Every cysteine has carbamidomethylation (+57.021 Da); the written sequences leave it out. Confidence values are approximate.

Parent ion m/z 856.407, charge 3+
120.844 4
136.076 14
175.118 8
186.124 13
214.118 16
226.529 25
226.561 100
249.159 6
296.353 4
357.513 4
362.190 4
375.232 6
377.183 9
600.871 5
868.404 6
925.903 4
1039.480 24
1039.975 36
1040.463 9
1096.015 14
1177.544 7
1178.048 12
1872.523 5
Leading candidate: NVYLGGLDENMTEEQLRDDLSR
P(correct): 0.90
Also possible: nothing close
Mods: none; Share of listed intensity explained: 51%; Cleavages seen: 7 of 21; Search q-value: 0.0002; Neutral mass: 2566.199 Da
Peaks accounted for: 175.118 y1, 375.232 y3, 868.404 y14++, 925.903 y15++, 1096.015 y19++, 1177.544 y20++, 214.118 b2, 377.183 b3, 1039.480 b18++, 186.124 a2, 136.076 imm Y, 1039.975 b18++ M+1, 1178.048 y20++ M+1

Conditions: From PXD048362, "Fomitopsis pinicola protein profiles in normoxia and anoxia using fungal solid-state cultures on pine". The sample originates from Fomitopsis pinicola. The proteins were cleaved with trypsin. Mass spectrometer used: Orbitrap Exploris 480.